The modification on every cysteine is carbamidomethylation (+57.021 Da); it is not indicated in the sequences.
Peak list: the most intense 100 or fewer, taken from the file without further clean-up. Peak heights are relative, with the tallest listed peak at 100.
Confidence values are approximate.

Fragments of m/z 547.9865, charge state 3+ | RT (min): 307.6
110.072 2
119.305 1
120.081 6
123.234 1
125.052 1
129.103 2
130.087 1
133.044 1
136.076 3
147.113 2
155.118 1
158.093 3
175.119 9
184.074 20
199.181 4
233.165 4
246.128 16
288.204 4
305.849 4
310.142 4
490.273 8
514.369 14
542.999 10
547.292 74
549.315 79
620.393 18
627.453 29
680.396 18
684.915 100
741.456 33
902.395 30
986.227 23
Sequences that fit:
#1 CLEVERDILLLLR (0.99)
Modifications: only the fixed ones | Calculated mass: 1640.9284 Da | Error: +5.7 ppm | Bond coverage: 8 of 12 | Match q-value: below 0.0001 | Protein: Signal recognition particle subunit SRP68 (BN1205_076480, A0A0F7UWW5)
Fragment assignments:
a1+: 133.04
y1-NH3+: 158.09
y1+: 175.12
a2+: 246.13
y2+: 288.20
y4+: 514.37
y10++: 620.39
y5+: 627.45
y11++: 684.92
y12++: 741.46
b7+: 902.40

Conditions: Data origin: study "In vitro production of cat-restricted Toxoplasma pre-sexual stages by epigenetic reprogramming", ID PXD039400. The study's record names Homo sapiens and Toxoplasma gondii RH. Sample details: strain: RH AP2XII-1 mAID / AP2XI-2 mAID; material: infected human foreskin fibroblast cells; genotype: AP2XII-1 and AP2XI-2 conditional double knockdown (auxin-inducible degron); treatment: indole-3-acetic acid (AP2 depletion); time: 48 h; medium: DMEM with 10% fetal bovine serum. Protease for the digest: trypsin. Instrument: Q Exactive HF.